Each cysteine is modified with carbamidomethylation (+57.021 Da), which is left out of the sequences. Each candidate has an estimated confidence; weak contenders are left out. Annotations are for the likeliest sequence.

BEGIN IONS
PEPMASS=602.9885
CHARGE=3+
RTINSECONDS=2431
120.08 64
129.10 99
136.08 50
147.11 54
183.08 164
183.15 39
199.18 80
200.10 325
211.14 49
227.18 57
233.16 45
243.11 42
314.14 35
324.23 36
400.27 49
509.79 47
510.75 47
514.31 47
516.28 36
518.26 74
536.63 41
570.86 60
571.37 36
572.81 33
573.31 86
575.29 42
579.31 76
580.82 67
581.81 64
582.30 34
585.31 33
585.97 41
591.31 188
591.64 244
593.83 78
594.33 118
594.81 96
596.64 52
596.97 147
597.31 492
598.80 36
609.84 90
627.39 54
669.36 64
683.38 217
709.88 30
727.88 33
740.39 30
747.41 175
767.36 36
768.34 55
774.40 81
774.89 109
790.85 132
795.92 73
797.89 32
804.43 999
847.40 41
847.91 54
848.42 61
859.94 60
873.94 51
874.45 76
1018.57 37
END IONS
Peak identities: 147.11 y1 +K; 400.27 y3 +PR; 514.31 y4 +N; 627.39 y5 +L; 1018.57 y8 +YEV; 509.79 y8^2; 609.84 y10^2 +TV; 683.38 y11^2 +F; 747.41 y12^2 +Q; 804.43 y13^2 +N; 579.31 y14^3 +Q; 200.10 b2 +AQ; 129.10 y1-H2O; 795.92 y13-NH3^2; 859.94 y14-NH3^2; 183.08 b2-NH3; 597.31 p-NH3^3; 243.11 int. QN; 120.08 Imm-F; 136.08 Imm-Y
Putative peptide: AQNQFTVYEVLNPRK
Estimated probability: 99%
Modifications: none | Chemical formula: C81H127N23O24 | Theoretical neutral mass: 1805.9424 Da | Error: +0.7 ppm | Share of listed intensity explained: 53% | Backbone bonds with an ion: 10 of 14 | Measured neutral mass: 1805.944 Da | Stretches of unproven order: T6-V7, Y8-V10, P13-R14

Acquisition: Conditions of this sample: run type: standard. Ions fragmented via HCD. Sample: chemically synthesised peptides.